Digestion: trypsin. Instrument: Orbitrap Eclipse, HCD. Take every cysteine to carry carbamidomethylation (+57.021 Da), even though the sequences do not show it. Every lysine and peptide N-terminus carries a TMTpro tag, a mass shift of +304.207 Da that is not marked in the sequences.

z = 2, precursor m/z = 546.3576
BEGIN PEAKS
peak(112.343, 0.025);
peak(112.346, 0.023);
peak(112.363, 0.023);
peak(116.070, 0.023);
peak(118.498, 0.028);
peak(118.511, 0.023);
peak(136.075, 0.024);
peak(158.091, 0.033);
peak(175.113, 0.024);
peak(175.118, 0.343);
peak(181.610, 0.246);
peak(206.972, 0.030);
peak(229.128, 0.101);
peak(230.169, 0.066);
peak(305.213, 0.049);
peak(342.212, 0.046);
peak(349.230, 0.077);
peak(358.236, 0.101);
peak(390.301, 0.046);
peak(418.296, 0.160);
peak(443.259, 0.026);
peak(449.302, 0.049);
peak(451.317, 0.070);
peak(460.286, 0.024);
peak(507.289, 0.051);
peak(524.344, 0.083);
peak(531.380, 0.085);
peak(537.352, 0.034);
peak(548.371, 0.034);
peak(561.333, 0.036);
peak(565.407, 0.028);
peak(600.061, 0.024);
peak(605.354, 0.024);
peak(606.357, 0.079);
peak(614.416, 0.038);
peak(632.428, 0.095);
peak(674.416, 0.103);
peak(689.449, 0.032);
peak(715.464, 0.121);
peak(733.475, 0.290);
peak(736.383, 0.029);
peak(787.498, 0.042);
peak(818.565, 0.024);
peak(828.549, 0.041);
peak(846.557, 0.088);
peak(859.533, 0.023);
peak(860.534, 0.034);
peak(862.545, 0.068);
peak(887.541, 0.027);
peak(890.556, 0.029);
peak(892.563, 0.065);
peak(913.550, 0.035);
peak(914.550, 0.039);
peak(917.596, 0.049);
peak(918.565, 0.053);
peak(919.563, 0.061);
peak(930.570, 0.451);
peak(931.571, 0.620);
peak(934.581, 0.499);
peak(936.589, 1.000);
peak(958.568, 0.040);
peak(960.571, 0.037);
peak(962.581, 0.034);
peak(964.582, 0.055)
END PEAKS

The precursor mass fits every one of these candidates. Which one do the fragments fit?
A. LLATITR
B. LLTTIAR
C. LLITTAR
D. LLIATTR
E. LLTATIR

B, LLTTIAR. Matched b and y ions per candidate: 6 for A, 10 for B, 7 for C, 6 for D and 8 for E.

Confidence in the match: almost certain, 98%
Fragment ions:
175.118	y1
460.286	y4
561.333	y5
674.416	y6
418.296	b1
531.380	b2
632.428	b3
733.475	b4
846.557	b5
917.596	b6
158.091	y1-NH3
229.128	y2-NH3
342.212	y3-NH3
443.259	y4-NH3
614.416	b3-H2O
715.464	b4-H2O
828.549	b5-H2O
390.301	a1
818.565	a5
537.352	precursor-H2O++
305.213	cleaved tag